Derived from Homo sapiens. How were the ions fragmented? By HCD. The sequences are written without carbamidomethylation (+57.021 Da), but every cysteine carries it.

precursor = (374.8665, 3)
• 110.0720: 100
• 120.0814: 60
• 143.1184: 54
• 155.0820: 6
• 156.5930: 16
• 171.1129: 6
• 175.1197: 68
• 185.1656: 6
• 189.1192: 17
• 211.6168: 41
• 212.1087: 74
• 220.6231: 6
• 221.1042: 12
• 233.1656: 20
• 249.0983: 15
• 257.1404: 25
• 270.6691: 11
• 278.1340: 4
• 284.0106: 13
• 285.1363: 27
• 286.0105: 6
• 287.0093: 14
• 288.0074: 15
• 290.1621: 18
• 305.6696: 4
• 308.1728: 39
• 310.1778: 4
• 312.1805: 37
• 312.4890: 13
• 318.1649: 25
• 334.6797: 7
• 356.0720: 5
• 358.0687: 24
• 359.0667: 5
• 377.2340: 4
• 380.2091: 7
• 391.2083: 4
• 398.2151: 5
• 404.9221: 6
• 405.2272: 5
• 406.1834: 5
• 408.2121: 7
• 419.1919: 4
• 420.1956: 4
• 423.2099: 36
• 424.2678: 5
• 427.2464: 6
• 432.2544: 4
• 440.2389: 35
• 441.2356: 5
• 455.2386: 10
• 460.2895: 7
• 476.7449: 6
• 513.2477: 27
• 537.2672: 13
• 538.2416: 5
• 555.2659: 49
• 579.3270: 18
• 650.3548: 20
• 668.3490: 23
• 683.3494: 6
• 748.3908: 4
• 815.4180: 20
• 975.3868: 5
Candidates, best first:
- GLHFIDQHR (prob. 99%)
Mods: none | Formula: C50H75N17O13 | Monoisotopic mass: 1121.5730 Da | Share of listed intensity explained: 69% | From protein: Apoptosis-associated speck-like protein containing a CARD (PYCARD, Q9ULZ3) | Species: Homo sapiens
Ions assigned: 110.0720 -> Imm-H; 120.0814 -> Imm-F; 143.1184 -> a2; 156.5930 -> y2++; 171.1129 -> b2; 175.1197 -> y1; 212.1087 -> y3-NH3++; 220.6231 -> y3++; 257.1404 -> internal-HF-CO; 278.1340 -> y4++; 285.1363 -> internal-HF; 290.1621 -> b3-H2O; 308.1728 -> b3; 312.1805 -> y2; 318.1649 -> y7+++; 334.6797 -> y5++; 408.2121 -> y6++; 423.2099 -> y3-NH3; 427.2464 -> a4; 440.2389 -> y3; 455.2386 -> b4; 476.7449 -> y7++; 513.2477 -> internal-HFID; 538.2416 -> y4-NH3; 555.2659 -> y4; 668.3490 -> y5; 683.3494 -> b6; 815.4180 -> y6